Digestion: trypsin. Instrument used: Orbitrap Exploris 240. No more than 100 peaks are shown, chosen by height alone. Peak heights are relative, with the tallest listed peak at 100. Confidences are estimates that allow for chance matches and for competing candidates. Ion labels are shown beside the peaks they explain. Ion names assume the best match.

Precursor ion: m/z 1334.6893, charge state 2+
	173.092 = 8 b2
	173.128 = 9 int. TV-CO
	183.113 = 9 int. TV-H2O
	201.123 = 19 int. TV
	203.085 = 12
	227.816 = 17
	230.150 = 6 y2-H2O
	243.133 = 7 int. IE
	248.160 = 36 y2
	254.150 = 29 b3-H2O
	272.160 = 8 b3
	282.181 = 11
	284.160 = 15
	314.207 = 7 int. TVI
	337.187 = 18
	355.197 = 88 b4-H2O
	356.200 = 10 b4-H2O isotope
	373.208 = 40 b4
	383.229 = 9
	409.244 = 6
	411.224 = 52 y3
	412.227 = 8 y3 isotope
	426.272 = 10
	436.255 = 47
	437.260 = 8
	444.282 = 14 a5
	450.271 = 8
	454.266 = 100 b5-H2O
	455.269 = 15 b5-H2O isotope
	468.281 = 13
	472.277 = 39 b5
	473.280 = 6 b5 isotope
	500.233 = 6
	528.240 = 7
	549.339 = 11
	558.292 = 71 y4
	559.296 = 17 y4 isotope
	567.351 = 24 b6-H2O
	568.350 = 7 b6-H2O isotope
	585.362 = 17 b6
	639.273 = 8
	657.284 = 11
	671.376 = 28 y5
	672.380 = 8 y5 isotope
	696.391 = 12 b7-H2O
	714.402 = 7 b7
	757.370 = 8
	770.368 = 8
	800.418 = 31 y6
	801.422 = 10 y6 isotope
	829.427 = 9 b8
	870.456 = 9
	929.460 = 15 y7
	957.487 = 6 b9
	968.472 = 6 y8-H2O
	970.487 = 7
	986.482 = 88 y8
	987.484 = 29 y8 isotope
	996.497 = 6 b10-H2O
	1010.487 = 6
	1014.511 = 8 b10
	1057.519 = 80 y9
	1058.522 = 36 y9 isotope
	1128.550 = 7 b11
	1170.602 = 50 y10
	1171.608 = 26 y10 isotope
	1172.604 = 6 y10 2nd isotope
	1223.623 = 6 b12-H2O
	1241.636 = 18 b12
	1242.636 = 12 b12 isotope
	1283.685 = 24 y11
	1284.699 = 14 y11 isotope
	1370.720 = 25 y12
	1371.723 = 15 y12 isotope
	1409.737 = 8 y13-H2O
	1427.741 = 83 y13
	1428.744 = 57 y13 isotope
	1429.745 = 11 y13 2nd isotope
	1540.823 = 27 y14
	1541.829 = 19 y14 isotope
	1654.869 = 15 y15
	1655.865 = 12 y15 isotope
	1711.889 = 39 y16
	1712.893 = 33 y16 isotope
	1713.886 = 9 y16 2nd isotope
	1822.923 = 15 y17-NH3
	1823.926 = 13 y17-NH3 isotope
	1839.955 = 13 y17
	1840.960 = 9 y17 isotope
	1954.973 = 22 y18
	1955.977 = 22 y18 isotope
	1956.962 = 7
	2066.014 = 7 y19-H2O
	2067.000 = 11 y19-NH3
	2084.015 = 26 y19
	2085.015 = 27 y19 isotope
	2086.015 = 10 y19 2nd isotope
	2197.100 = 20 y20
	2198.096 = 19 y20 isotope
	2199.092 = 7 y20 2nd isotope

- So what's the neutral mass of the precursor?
  Evaluating 2 × (m/z − 1.00728) gives 2667.364 Da.

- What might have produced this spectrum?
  {"ATVTVIEDQGNLGSLLAGEEIFYTK": "confident"}

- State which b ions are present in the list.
  b2, b3, b4, b5, b6, b7, b8, b9, b10, b11 and b12.

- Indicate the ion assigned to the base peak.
  Assignment for m/z 454.266: b5-H2O, i.e. the first 5 residues (ATVTV), charge 1+ after loss of water.